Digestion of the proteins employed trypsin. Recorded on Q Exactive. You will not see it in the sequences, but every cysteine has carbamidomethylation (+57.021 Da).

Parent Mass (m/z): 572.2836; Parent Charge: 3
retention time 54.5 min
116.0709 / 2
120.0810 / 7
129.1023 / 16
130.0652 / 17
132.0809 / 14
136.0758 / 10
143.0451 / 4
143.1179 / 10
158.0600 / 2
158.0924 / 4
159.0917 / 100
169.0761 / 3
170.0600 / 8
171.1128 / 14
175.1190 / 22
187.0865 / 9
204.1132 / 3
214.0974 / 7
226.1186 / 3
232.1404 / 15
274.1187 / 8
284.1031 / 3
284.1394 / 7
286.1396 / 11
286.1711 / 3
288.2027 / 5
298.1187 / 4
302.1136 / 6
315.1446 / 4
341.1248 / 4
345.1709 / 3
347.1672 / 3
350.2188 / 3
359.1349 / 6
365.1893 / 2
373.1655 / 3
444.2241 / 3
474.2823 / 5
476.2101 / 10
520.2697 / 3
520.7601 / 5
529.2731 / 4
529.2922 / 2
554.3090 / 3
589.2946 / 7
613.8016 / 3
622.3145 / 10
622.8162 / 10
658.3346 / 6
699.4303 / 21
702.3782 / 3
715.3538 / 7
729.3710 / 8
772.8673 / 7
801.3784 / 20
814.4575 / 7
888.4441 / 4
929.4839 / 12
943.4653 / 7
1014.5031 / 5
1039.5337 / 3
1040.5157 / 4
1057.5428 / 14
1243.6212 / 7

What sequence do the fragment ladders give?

The 3+ precursor ion, m/z 572.2836, has neutral mass 1713.829 Da.

y ions read from the C-terminal end; the starting point is water plus a proton (19.018):
y1 175.1190: +156.1012 = R
y2 288.2027: +113.0837 = L/I
y3 474.2823: +186.0796 = W
y5 699.4303: +225.1480 = a gap, perhaps K + P
y6 814.4575: +115.0272 = D
y7 929.4839: +115.0264 = D
y8 1057.5428: +128.0589 = Q
y9 1243.6212: +186.0784 = W
Intact peptide (MH+) less the final y ion: 471.22 = a gap, left open

b series, read from the N-terminus, starting from a proton (1.007):
b2 171.1128: +170.1055 = a gap, perhaps A + V, or G + L/I
b3 286.1396: +115.0268 = D

From b 286.1396, y 1243.6212 and the neutral mass: 186.08 = W

Partial sequence: <170.1055>DWWQDD<225.1480>WLR. L = Leu or Ile.

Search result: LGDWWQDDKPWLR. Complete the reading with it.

Gap 170.1055 -> LG (170.106)
Gap 225.1480 -> KP (225.148)
Its calculated mass is 1713.826 Da, and the precursor gives 1713.829.

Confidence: 99%
Labelled peaks:
* 143.1179 = a2
* 158.0924 = y1-NH3
* 159.0917 = immonium W
* 171.1128 = b2
* 175.1190 = y1
* 274.1187 = int(DW-CO)
* 284.1394 = int(PW)
* 286.1396 = b3
* 286.1711 = y4²⁺
* 288.2027 = y2
* 302.1136 = int(DW)
* 315.1446 = int(WQ)
* 345.1709 = int(WW-CO)
* 350.2188 = y5²⁺
* 359.1349 = int(GDW)
* 373.1655 = int(WW)
* 474.2823 = y3
* 520.2697 = y8-H2O²⁺
* 520.7601 = y8-NH3²⁺
* 529.2731 = y8²⁺
* 554.3090 = y4-NH3
* 613.8016 = y9-NH3²⁺
* 622.3145 = y9²⁺
* 622.8162 = y9²⁺+i
* 699.4303 = y5
* 715.3538 = y10²⁺
* 772.8673 = y11²⁺
* 801.3784 = y12²⁺
* 814.4575 = y6
* 929.4839 = y7
* 1039.5337 = y8-H2O
* 1040.5157 = y8-NH3
* 1057.5428 = y8
* 1243.6212 = y9